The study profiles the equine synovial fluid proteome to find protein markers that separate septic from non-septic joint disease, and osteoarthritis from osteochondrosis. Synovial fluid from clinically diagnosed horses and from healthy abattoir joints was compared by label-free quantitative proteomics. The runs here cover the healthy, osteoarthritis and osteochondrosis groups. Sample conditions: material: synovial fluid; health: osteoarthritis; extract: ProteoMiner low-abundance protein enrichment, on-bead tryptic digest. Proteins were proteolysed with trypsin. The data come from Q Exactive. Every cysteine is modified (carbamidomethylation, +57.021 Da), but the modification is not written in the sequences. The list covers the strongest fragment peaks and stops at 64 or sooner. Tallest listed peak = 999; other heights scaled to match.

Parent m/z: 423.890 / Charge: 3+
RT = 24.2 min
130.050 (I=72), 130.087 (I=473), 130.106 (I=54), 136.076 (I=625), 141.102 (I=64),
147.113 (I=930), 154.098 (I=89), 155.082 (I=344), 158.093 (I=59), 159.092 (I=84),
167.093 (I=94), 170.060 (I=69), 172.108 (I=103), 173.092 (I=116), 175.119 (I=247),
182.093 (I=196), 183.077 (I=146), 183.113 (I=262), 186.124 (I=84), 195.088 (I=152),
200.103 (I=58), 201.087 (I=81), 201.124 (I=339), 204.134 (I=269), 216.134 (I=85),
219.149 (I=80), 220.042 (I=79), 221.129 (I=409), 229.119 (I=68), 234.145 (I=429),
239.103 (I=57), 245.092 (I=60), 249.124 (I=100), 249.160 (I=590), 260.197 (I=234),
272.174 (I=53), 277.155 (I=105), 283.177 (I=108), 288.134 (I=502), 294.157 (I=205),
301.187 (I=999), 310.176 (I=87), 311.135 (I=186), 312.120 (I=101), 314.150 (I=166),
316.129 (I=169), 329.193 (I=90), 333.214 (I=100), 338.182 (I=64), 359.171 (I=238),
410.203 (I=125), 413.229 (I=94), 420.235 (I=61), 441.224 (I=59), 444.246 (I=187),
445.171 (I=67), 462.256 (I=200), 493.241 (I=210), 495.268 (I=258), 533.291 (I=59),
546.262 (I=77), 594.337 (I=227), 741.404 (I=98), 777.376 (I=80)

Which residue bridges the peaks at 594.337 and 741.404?
The spacing of 147.067 matches phenylalanine (F), whose residue mass is 147.068.

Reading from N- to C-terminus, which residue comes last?
Residue: lysine (K).

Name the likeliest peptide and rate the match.
QAEVTFVGHPGK (99%)

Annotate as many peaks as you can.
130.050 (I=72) [?], 130.087 (I=473) [y_1-NH3], 130.106 (I=54) [?], 136.076 (I=625) [?], 141.102 (I=64) [?],
147.113 (I=930) [y_1], 154.098 (I=89) [?], 155.082 (I=344) [?], 158.093 (I=59) [?], 159.092 (I=84) [?],
167.093 (I=94) [?], 170.060 (I=69) [?], 172.108 (I=103) [a_2], 173.092 (I=116) [?], 175.119 (I=247) [?],
182.093 (I=196) [b_2-H2O], 183.077 (I=146) [b_2-NH3], 183.113 (I=262) [?], 186.124 (I=84) [y_2-H2O], 195.088 (I=152) [?],
200.103 (I=58) [b_2], 201.087 (I=81) [?], 201.124 (I=339) [?], 204.134 (I=269) [y_2], 216.134 (I=85) [?],
219.149 (I=80) [?], 220.042 (I=79) [?], 221.129 (I=409) [?], 229.119 (I=68) [?], 234.145 (I=429) [?],
239.103 (I=57) [?], 245.092 (I=60) [?], 249.124 (I=100) [?], 249.160 (I=590) [?], 260.197 (I=234) [?],
272.174 (I=53) [?], 277.155 (I=105) [?], 283.177 (I=108) [y_3-H2O], 288.134 (I=502) [?], 294.157 (I=205) [int VGH],
301.187 (I=999) [y_3], 310.176 (I=87) [?], 311.135 (I=186) [b_3-H2O], 312.120 (I=101) [b_3-NH3], 314.150 (I=166) [?],
316.129 (I=169) [?], 329.193 (I=90) [?], 333.214 (I=100) [?], 338.182 (I=64) [?], 359.171 (I=238) [?],
410.203 (I=125) [b_4-H2O], 413.229 (I=94) [?], 420.235 (I=61) [y_4-H2O], 441.224 (I=59) [int FVGH], 444.246 (I=187) [?],
445.171 (I=67) [?], 462.256 (I=200) [y_9-H2O++], 493.241 (I=210) [?], 495.268 (I=258) [y_5], 533.291 (I=59) [?],
546.262 (I=77) [?], 594.337 (I=227) [y_6], 741.404 (I=98) [y_7], 777.376 (I=80) [?]

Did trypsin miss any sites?
No, none.